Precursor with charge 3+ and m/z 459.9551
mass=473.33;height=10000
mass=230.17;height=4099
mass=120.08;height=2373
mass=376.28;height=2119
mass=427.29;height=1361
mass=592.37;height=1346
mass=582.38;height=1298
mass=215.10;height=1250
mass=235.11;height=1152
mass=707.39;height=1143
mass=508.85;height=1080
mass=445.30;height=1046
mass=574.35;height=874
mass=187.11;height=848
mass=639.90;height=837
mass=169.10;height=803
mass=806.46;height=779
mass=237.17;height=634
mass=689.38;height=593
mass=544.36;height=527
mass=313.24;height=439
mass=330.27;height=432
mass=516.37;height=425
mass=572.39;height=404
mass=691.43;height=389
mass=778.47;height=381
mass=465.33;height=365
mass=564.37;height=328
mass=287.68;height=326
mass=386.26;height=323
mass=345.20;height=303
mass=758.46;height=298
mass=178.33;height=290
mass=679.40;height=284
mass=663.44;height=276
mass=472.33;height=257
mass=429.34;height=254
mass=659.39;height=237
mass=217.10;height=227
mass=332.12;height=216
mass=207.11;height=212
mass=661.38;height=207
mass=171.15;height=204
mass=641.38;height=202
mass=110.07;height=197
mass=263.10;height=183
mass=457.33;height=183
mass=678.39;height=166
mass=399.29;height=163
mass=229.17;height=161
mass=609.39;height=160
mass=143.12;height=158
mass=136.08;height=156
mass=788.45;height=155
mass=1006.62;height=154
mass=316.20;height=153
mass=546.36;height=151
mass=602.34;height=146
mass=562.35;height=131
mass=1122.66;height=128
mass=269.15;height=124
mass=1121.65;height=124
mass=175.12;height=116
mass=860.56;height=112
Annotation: {"473.33": "y2", "230.17": "intact tag", "120.08": "immonium F", "376.28": "y1", "427.29": "SK[+229.1629]-H2O internal", "592.37": "FSK[+229.1629] internal", "582.38": "y6++", "215.10": "b2", "235.11": "FS internal", "707.39": "DFSK[+229.1629] internal", "508.85": "y5++", "445.30": "SK[+229.1629] internal", "574.35": "FSK[+229.1629]-H2O internal", "187.11": "a2", "639.90": "y7++", "806.46": "b5", "237.17": "y2++", "544.36": "SK[+229.1629]V internal", "691.43": "FSK[+229.1629]V internal", "778.47": "a5", "465.33": "y4++", "429.34": "K[+229.1629]V-CO internal", "217.10": "FS-H2O internal", "207.11": "FS-CO internal", "263.10": "DF internal", "457.33": "K[+229.1629]V internal", "788.45": "b5-H2O"}
Best match: VDFSK[+229.1629]VPK[+229.1629] - near certain, 99%
Modified residues: a TMT 6/10/11-plex tag on K5 and a TMT 6/10/11-plex tag on K8 | Chemical formula: C59[13C]8H110N12[15N]2O16 | Monoisotopic mass: 1376.8433 Da | Backbone bonds with an ion: 7 of 7 | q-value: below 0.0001 | Source protein: Acetyl-CoA acetyltransferase, mitochondrial (ACAT1, P24752) | Organism: Homo sapiens | Neutral mass: 1376.843 Da | Residues whose order the peaks leave open: none

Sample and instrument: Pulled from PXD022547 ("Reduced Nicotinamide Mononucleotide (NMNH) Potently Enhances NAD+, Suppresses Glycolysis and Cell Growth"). organism=Homo sapiens. Recorded for this sample: material: cultured cells. Peptides were generated by digestion with trypsin. The mass spectrometer used was Orbitrap Fusion Lumos, with HCD as the fragmentation method.